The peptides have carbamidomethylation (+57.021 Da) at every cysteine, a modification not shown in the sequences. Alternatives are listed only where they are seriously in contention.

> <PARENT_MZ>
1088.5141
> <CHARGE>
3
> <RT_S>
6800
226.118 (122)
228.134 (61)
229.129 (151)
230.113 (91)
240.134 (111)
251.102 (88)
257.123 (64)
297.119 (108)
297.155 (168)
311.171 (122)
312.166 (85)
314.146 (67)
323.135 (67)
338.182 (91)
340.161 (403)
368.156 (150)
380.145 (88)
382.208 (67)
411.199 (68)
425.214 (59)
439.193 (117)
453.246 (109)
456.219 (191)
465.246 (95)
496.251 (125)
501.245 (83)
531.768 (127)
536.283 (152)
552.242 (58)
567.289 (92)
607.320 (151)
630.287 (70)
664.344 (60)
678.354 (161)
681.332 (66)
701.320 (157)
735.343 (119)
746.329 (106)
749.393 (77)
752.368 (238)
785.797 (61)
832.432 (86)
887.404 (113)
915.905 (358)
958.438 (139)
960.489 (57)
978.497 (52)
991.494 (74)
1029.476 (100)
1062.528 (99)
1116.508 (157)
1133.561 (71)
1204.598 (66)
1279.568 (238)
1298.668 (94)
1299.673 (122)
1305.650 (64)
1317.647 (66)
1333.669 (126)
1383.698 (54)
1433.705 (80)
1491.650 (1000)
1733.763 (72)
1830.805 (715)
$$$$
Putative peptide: QGQAAPQAPAAAAATQPGGQPDYSAAWAEYYR - 99%
Molecular formula: C144H207N41O47; Monoisotopic mass: 3262.5068 Da; Intensity explained: 76%; Bonds covered: 21 of 31; Precursor neutral mass: 3262.520 Da; Order taken from the database: Q1-Q3, P6-Q7, P9-A11, G18-Q20, P21-D22, Y31-R32
Marked peaks:
- 226.118: int. PQ
- 230.113: int. TQ
- 240.134: int. AAP
- 251.102: int. YS
- 257.123: int. GQA
- 297.119: b3-NH3
- 297.155: int. APQ
- 311.171: int. APAA
- 314.146: b3
- 338.182: y2
- 340.161: int. QPGG
- 368.156: b4-NH3
- 382.208: int. PAAAA
- 439.193: b5-NH3
- 453.246: int. PAAAAA
- 456.219: b5
- 465.246: int. PQAPA
- 501.245: y3
- 536.283: int. PQAPAA
- 552.242: int. PGGQPD
- 630.287: y4
- 681.332: b7
- 701.320: y5
- 735.343: b8-NH3
- 746.329: y12^2
- 752.368: b8
- 887.404: y6
- 915.905: y16^2
- 958.438: y7
- 991.494: b11
- 1029.476: y8
- 1062.528: b12
- 1116.508: y9
- 1133.561: b13
- 1204.598: b14
- 1279.568: y10
- 1305.650: b15
- 1433.705: b16
- 1491.650: y12
- 1733.763: y15
- 1830.805: y16

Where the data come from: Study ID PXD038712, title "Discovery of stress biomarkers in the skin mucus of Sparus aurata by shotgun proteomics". Taxonomy: Sparus aurata. Recorded for this sample: material: skin mucus; treatment: hypoxia. The protease here was trypsin. Recorded on Q Exactive.